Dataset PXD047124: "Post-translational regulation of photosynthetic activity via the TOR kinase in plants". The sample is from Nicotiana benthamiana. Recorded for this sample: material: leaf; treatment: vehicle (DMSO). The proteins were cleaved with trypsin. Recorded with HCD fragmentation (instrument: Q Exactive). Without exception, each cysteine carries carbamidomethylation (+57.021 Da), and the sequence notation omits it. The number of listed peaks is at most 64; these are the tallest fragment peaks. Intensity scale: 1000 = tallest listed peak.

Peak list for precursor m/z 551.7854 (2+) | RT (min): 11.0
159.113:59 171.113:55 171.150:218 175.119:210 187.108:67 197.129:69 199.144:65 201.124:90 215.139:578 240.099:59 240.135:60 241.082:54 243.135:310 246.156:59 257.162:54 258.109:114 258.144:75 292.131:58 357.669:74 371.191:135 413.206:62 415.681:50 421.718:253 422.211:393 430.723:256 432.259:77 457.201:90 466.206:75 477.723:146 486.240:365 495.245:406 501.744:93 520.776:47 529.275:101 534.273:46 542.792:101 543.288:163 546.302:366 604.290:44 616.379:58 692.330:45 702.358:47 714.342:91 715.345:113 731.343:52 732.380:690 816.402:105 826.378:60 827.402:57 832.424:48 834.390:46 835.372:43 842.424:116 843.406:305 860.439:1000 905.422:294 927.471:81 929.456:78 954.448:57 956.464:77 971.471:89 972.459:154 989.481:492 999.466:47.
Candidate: IEQWNREK
Match confidence: very high, 99%
Modified residues: none; Error: -0.4 ppm; Explained intensity: 65%; Precursor neutral mass: 1101.556 Da
Annotation: 432.259 = y3; 546.302 = y4; 732.380 = y5; 860.439 = y6; 430.723 = y6++; 989.481 = y7; 495.245 = y7++; 243.135 = b2; 371.191 = b3; 956.464 = b7; 258.144 = y2-H2O; 529.275 = y4-NH3; 842.424 = y6-H2O; 843.406 = y6-NH3; 421.718 = y6-H2O++; 422.211 = y6-NH3++; 971.471 = y7-H2O; 972.459 = y7-NH3; 486.240 = y7-H2O++; 215.139 = a2; 240.099 = int EQ-H2O; 258.109 = int EQ